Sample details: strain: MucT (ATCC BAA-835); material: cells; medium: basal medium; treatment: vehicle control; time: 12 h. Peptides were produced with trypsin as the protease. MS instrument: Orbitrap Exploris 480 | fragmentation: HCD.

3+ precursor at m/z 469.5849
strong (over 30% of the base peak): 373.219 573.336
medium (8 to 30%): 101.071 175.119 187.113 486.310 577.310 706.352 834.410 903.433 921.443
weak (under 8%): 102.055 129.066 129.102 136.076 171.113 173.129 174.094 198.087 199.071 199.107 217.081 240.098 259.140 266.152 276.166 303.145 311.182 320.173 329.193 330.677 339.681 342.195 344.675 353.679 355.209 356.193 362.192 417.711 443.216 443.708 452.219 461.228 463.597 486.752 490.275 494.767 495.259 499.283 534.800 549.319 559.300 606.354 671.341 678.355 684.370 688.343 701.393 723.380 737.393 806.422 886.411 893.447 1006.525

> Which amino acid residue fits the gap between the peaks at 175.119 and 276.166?
The spacing comes out at 101.047. That corresponds to threonine (T), residue mass 101.048.

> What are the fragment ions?
y3 (373.22), y5 (573.34), b6 (706.35), b8-H2O (903.43), b8 (921.44), b5 (577.31), y1 (175.12), y3++ (187.11), b7 (834.41), imm Q (101.07), a6 (678.36), a8 (893.45), y3-NH3 (356.19), imm E (102.06), b4 (490.28), b8-H2O++ (452.22), y6 (701.39), b5-H2O (559.30), b2-NH3 (303.15), b2 (320.17), imm Y (136.08), y2 (276.17), y6-H2O++ (342.20), y6-NH3 (684.37), b6++ (353.68), y3-H2O (355.21), b6-H2O++ (344.68), b7++ (417.71), b8++ (461.23), y2-NH3 (259.14), internal LG (171.11), internal SE-H2O (199.07), internal PT (199.11), b6-H2O (688.34), internal SE (217.08)

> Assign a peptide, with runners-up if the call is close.
YRLGSEQSIPTR, secure